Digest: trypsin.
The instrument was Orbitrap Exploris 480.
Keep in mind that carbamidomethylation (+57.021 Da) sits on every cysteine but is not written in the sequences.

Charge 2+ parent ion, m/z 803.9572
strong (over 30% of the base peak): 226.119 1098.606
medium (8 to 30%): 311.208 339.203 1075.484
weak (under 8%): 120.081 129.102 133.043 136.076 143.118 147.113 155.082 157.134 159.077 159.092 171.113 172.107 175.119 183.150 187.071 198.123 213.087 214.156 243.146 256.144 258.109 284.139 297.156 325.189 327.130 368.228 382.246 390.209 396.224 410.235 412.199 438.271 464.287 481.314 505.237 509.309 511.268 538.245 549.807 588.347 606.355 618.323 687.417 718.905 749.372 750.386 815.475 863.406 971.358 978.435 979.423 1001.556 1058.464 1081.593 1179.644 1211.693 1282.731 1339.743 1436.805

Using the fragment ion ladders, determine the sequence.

With a charge of 2+, the precursor at m/z 803.9572 amounts to 1605.900 Da as a neutral molecule.

The y ladder begins at 19.018 (water plus a proton) and is read from the C-terminus:
y1 175.119: +156.101 = R
y 588.347: +413.228 = a gap of unknown composition
y 687.417: +99.070 = V
y 815.475: +128.058 = Q
y 1001.556: +186.081 = W
y 1098.606: +97.050 = P
y 1211.693: +113.087 = L/I
y 1282.731: +71.038 = A
y 1339.743: +57.012 = G
y 1436.805: +97.062 = P
Interval from the last y ion to the full peptide (MH+): 170.10 = a gap that fits A + V, or G + L/I (order open)

We read the b series from the N-terminus, starting from a proton (1.007):
b2 171.113: +170.106 = a gap that fits A + V, or G + L/I (order open)
b4 325.189: +154.076 = a gap that fits G + P (order open)
b5 396.224: +71.035 = A
b6 509.309: +113.085 = L/I

The steps fix [170.106]PGALPWQV[413.228]R, where a mass stands for residues that they leave open. I and L are not distinguished.

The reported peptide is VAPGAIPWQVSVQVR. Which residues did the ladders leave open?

170.106 Da is VA, whose residues add up to 170.106.
413.228 Da is SVQV, whose residues add up to 413.227.
Calculated mass 1605.899 Da; observed 1605.900 Da.

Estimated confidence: 99%
Fragment ions: y1 175.12, y5 588.35, y6 687.42, y7 815.48, y8 1001.56, y9 1098.61, y9++ 549.81, y10 1211.69, y11 1282.73, y12 1339.74, y13 1436.81, y13++ 718.91, b2 171.11, b4 325.19, b5 396.22, b6 509.31, a2 143.12, a5 368.23, a6 481.31, int PG 155.08, int APG 226.12, int PW-CO 256.14, int PW 284.14, int APGA 297.16, int PGAI 339.20, int PWQ 412.20, int PWQV 511.27, imm(W) 159.09